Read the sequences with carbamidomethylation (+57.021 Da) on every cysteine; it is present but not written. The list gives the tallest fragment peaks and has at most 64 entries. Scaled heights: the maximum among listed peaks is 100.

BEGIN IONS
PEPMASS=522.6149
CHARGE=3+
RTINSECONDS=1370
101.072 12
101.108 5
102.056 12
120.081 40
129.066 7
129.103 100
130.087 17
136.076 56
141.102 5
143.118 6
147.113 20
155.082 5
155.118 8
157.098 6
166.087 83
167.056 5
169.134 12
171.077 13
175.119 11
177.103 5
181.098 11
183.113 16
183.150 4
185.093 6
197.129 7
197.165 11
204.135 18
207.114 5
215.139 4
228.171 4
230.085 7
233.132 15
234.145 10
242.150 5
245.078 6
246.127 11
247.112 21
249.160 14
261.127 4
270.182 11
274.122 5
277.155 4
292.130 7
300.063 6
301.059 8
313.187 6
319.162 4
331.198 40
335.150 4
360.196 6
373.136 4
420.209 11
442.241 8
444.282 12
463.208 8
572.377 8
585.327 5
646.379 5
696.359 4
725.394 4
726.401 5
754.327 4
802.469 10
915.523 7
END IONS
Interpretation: VM(+15.99)IYQDEVKLPSK
Reliability: 99%
Modifications: oxidation on M2 | Chemical formula: C70H116N16O22S | Calculated mass: 1564.8171 Da | Precursor error: +3.7 ppm | Matched intensity: 45% | Protein match: Caveolae associated protein 1 (CAVIN1, F7CS30) | Residues: 184-196 | Organism: Equus caballus
Annotated peaks: 129.103 y1-H2O, 136.076 Imm-Y, 331.198 y3, 247.112 b2, 147.113 y1, 130.087 y1-NH3, 183.113 b2-CH4SO, 101.072 Imm-Q, 444.282 y4, 102.056 Imm-E, 234.145 y2, 572.377 y5, 915.523 y8, 157.098 y3-H2O++, 360.196 b3, 313.187 y3-H2O, 101.108 Imm-K, 373.136 QDE internal

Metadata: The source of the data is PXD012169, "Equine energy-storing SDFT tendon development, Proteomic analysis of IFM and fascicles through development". The sample is from Equus caballus. Experimental condition: material: superficial digital flexor tendon interfascicular matrix; time: 0 days (not weight-bearing). Proteins were digested with trypsin. Instrument for these spectra: Q Exactive.